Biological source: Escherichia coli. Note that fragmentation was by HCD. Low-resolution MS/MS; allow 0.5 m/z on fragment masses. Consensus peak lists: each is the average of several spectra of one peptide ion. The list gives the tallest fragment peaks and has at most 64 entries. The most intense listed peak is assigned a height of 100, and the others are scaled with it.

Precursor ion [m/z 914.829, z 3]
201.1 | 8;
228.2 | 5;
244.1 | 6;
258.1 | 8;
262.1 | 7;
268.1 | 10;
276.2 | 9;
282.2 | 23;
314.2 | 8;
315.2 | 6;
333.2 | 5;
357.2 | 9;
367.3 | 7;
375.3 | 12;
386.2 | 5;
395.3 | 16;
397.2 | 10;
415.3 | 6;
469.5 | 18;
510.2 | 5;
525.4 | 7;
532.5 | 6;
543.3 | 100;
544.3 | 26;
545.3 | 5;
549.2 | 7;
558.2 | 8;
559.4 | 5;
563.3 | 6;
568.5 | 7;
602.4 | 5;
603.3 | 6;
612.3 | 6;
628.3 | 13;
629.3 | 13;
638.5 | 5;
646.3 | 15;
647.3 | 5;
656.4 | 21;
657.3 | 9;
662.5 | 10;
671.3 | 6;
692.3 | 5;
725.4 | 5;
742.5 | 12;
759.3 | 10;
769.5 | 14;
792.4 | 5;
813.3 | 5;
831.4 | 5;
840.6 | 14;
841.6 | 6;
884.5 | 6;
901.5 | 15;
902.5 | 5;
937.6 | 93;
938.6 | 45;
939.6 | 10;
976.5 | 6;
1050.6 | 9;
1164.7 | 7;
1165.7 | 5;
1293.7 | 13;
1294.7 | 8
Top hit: EALFNAIAAYASNIENLPALLPAVEK
Confidence in the match: secure, 99%
Competing matches: n/a
Elemental formula: C126H200N30O38
Calculated monoisotopic mass: 2741.4640 Da
Bond coverage: 15 of 25
From protein: Flavohemoprotein (hmp, P24232)
Order taken from the database: E1-A2, F4-A6, Y10-I14, P22-A23, E25-K26
Assigned peaks: b2 201.1, y2-18 258.1, y2 276.2, b3 314.2, y3-18 357.2, y3 375.3, y9^2+ 469.5, y5 543.3, y5 isotope 544.3, b5-17 558.2, b6-18 628.3, b6 646.3, b6 isotope 647.3, y6 656.4, y6 isotope 657.3, b14^2+ 725.4, b7 759.3, y7 769.5, b8-17 813.3, y8 840.6, y8 isotope 841.6, b9-17 884.5, b9 901.5, b9 isotope 902.5, y9 937.6, y9 isotope 938.6, y10 1050.6, y11 1164.7, y11 isotope 1165.7, y12 1293.7, y12 isotope 1294.7